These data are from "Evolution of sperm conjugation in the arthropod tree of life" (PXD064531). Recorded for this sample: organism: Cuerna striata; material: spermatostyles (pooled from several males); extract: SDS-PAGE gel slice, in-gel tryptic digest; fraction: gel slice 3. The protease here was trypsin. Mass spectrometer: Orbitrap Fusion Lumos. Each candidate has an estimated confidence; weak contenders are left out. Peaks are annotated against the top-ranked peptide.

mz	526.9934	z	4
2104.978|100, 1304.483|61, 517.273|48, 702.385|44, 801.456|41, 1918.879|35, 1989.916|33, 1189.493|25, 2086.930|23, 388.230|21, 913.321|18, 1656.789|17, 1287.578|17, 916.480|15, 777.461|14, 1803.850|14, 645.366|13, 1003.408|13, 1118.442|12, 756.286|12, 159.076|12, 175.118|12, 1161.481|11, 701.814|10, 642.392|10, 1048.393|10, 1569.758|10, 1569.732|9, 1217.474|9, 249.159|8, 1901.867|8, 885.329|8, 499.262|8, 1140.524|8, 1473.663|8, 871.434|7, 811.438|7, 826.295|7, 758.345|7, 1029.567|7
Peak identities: 175.118: y1+ +R, 388.230: y3+ +NV, 517.273: y4+ +E, 645.366: y5+ +K, 702.385: y6+ +G, 801.456: y7+ +V, 916.480: y8+ +D, 1029.567: y9+ +L, 1569.758: y13+, 1656.789: y14+ +S, 1803.850: y15+ +F, 1918.879: y16+ +D, 1989.916: y17+ +A, 913.321: b8+, 1304.483: b11+ +YLD, 499.262: y4-H2O+, 1901.867: y16-NH3+, 159.076: a2+, 885.329: a8+
Peptide call: DADFSPIEYLDVGKENVR with a calcium ion in place of two protons (+37.947 Da); the site is not settled
How sure: probable
Protein match: Cytosol aminopeptidase (g.23098, A0A1B6G7K8); Position in protein: 100-117; Measured neutral mass: 2103.944 Da